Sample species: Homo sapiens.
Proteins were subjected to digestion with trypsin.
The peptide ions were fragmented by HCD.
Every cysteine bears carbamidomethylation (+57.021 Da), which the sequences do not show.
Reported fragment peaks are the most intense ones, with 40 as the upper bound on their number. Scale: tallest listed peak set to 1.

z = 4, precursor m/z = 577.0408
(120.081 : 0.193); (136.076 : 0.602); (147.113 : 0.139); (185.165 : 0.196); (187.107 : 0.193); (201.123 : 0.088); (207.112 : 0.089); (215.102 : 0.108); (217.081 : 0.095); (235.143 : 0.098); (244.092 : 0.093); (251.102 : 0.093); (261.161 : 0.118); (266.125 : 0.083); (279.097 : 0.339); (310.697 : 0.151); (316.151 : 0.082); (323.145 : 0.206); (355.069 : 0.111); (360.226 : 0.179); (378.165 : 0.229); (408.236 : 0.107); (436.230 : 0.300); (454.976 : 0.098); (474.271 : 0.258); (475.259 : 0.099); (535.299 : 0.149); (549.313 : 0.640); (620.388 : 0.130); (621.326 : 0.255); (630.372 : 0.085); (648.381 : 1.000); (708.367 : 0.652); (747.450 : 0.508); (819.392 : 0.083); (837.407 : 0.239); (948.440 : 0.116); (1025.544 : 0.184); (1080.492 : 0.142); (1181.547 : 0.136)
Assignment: GAHGIIVVYDVTDQESFNNVK, probability 0.99
Elemental formula: C102H157N27O34
Theoretical neutral mass: 2304.1386 Da
Intensity explained: 87%
Cleavages seen: 15 of 20
Protein match: Ras-related protein Rab-1A (RAB1A, P62820)
Protein positions: 83-103
Organism: Homo sapiens
Residues the ladder does not order: G1-H3, Y9-D10, D13-Q14, N19-V20
Peak assignments: F immonium (120.081), Y immonium (136.076), y1 (147.113), int DV-CO (187.107), int VT (201.123), int DV (215.102), int TD (217.081), int DQ (244.092), int YD-CO (251.102), b3 (266.125), int YD (279.097), int DVT (316.151), b4 (323.145), y3 (360.226), int VYD (378.165), a5 (408.236), b5 (436.230), y4 (474.271), b6 (549.313), a7 (620.388), y5 (621.326), b7-H2O (630.372), b7 (648.381), y6 (708.367), b8 (747.450), y7-H2O (819.392), y7 (837.407), y8-NH3 (948.440), b10 (1025.544), y9 (1080.492), y10 (1181.547)